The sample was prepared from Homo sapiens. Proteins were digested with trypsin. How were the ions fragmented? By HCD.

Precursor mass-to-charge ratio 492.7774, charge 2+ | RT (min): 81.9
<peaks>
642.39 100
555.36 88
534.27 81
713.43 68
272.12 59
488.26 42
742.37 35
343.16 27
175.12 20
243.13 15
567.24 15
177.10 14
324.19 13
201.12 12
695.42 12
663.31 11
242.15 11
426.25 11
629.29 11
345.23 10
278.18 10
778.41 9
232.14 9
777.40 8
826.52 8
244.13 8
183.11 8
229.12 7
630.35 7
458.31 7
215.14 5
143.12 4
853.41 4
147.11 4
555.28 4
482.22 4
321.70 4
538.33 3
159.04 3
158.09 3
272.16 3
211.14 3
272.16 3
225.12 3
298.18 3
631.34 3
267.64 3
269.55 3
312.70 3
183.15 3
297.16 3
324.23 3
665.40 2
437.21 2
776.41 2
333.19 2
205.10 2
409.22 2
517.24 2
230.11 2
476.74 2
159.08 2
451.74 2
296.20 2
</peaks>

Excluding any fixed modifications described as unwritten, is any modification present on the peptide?
Yes, the peptide has carbamylation on the N-terminus.

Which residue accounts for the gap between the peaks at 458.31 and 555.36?
Taking the difference yields 97.05, in agreement with proline (P), residue mass 97.05.

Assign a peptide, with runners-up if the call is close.
(carb)-DLASPLIGR 99%

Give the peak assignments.
| m/z | ion |
|---|---|
| 175.12 | y1 |
| 232.14 | y2 |
| 345.23 | y3 |
| 458.31 | y4 |
| 555.36 | y5 |
| 278.18 | y5++ |
| 642.39 | y6 |
| 321.70 | y6++ |
| 713.43 | y7 |
| 826.52 | y8 |
| 159.04 | b1 |
| 272.12 | b2 |
| 343.16 | b3 |
| 158.09 | y1-NH3 |
| 538.33 | y5-NH3 |
| 312.70 | y6-H2O++ |
| 695.42 | y7-H2O |
| 244.13 | a2 |
| 159.08 | int. AS |
| 183.15 | int. PL-CO |
| 211.14 | int. PL |
| 298.18 | int. SPL |
| 324.23 | int. PLI |

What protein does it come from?
G2/mitotic-specific cyclin-B2 (CCNB2, O95067), residues 389 to 397.

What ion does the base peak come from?
At m/z 642.39 the ion is y6, which denotes the last 6 residues (SPLIGR), charge 1+.

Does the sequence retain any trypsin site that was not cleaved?
No missed sites.

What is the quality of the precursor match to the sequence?
Compared with the calculated m/z (492.7773), the error amounts to +0.3 ppm.